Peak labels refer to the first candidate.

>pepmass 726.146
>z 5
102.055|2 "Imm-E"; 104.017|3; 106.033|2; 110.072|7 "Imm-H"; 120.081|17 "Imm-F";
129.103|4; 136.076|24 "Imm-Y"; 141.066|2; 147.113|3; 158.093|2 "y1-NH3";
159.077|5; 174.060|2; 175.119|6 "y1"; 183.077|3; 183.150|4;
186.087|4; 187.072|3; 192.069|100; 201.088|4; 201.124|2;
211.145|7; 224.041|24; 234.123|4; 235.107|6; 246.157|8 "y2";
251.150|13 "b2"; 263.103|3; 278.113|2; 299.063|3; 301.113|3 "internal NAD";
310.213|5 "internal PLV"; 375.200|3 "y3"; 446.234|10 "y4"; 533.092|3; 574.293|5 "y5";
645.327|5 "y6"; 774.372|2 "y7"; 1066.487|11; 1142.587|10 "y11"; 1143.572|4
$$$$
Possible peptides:
- LHPLVC[+71.0371]TAYNADFDGDQM[+15.9949]AVHVPLSAEAQAEAR (good, 90%)
From protein: DNA-directed RNA polymerase subunit beta' (rpoC, P37871); Observed mass: 3625.694 Da

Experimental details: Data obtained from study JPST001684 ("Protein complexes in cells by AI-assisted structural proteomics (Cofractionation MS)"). Sample organism: Bacillus subtilis subsp. subtilis str. 168. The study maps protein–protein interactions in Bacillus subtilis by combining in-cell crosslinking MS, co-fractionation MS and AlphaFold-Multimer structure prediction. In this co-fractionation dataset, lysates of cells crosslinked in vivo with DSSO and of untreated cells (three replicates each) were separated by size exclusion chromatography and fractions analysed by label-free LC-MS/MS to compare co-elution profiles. Recorded for this sample: strain: 168. Enzyme: trypsin. MS instrument: Q Exactive.